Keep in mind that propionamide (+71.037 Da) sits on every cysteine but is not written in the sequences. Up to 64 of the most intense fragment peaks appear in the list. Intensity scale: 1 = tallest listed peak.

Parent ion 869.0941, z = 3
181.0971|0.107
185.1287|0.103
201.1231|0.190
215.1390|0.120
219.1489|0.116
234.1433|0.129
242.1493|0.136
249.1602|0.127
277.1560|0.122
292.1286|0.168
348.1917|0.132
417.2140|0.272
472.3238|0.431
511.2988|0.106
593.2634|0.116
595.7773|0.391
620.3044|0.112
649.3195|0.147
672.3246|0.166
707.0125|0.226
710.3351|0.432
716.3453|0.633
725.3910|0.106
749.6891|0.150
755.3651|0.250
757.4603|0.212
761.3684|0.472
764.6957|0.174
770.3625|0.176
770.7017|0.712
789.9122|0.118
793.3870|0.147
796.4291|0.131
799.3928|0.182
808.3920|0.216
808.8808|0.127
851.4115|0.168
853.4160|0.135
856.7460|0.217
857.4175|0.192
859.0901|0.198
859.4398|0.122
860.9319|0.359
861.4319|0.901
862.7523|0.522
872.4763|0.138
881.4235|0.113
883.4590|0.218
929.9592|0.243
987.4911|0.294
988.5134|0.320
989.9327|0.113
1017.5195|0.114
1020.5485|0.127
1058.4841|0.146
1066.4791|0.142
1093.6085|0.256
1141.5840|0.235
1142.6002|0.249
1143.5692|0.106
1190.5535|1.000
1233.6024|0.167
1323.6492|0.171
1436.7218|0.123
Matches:
- ATYQNSDIYILDDPLSAVDAHVGK (highly likely)
Molecular formula: C115H177N29O40 | Calculated monoisotopic mass: 2604.2708 Da | Source protein: Multidrug resistance-associated protein 1 (ABCC2, A0A3Q1NLJ8) | Residues: 774-797 | Species: Bos taurus
Identified fragments:
y9: 883.4590
y13: 1323.6492
y8: 796.4291
y14: 1436.7218
y5: 511.2988
y7: 725.3910

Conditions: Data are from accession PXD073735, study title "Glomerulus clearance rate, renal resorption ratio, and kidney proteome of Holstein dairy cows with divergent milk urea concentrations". The sample was obtained from Bos taurus. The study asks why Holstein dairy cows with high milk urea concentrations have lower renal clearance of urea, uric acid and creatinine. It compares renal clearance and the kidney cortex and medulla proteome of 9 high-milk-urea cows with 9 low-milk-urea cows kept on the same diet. Experimental condition: strain: German Holstein; material: kidney cortex and medulla; medium: total mixed ration, 15% crude protein. The proteins underwent trypsin digestion. MS instrument: Q Exactive HF.